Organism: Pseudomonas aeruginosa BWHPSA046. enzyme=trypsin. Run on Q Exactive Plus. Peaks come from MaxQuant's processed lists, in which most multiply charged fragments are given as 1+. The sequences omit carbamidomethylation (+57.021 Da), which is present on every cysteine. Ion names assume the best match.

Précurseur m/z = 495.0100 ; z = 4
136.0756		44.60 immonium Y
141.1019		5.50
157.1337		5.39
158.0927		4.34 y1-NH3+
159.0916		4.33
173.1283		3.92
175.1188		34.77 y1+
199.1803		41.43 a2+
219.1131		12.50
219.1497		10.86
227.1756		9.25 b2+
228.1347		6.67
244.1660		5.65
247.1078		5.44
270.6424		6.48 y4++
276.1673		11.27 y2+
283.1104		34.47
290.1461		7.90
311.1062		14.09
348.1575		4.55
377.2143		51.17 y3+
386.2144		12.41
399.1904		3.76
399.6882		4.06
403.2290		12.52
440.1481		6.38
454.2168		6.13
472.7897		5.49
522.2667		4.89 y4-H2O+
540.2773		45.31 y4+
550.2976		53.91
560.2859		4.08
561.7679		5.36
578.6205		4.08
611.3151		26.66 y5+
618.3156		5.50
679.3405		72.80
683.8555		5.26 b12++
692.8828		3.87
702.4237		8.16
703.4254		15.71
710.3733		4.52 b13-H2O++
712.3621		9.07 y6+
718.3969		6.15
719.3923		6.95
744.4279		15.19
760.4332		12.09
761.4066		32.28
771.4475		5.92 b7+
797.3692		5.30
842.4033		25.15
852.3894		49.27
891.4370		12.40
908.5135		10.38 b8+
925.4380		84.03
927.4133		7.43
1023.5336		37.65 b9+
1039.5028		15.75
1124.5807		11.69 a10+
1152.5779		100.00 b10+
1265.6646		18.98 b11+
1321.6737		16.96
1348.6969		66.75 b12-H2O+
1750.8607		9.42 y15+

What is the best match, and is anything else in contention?
LISRPGFHDELTAYTTR
Est. probability: 0.99

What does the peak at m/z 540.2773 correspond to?
m/z 540.2773 represents y4+, namely the last 4 residues (YTTR), charge 1+.